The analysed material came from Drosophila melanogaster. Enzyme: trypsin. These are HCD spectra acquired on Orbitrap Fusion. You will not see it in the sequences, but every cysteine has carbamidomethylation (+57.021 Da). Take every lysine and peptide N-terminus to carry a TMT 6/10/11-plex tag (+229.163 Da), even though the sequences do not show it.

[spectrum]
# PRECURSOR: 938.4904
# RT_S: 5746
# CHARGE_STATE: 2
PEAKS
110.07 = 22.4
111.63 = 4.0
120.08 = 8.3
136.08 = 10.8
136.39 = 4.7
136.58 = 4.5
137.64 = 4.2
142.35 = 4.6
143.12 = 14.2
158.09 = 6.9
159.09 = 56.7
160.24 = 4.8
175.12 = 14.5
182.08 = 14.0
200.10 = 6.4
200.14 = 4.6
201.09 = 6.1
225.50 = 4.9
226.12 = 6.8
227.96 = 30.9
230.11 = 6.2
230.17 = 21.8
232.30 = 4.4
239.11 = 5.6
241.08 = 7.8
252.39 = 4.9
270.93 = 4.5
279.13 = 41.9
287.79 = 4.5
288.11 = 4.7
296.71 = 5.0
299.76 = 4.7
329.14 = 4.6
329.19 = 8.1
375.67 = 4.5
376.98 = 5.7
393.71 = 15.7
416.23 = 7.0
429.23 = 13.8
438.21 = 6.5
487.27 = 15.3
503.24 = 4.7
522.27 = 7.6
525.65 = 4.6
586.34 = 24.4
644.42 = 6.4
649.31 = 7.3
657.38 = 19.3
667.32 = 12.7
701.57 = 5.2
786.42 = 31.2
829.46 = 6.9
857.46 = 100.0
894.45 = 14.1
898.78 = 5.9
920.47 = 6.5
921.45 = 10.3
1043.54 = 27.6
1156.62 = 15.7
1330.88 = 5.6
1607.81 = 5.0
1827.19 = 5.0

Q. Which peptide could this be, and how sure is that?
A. DAAVAEAWLIAQEPY
Match confidence: very high, 99%

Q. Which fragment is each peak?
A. immonium Y = 136.08, immonium W = 159.09, y1 = 182.08, AQ internal = 200.10, AE internal = 201.09, cleaved tag = 230.17, y2 = 279.13, AQE internal = 329.14, b2 = 416.23, b3 = 487.27, b4 = 586.34, b5 = 657.38, b6 = 786.42, a7 = 829.46, b7 = 857.46, b8 = 1043.54, b9 = 1156.62

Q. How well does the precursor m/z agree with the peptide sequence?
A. Theoretical m/z = 938.4881, thus error = +2.4 ppm.

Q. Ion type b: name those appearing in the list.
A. b2, b3, b4, b5, b6, b7, b8 and b9.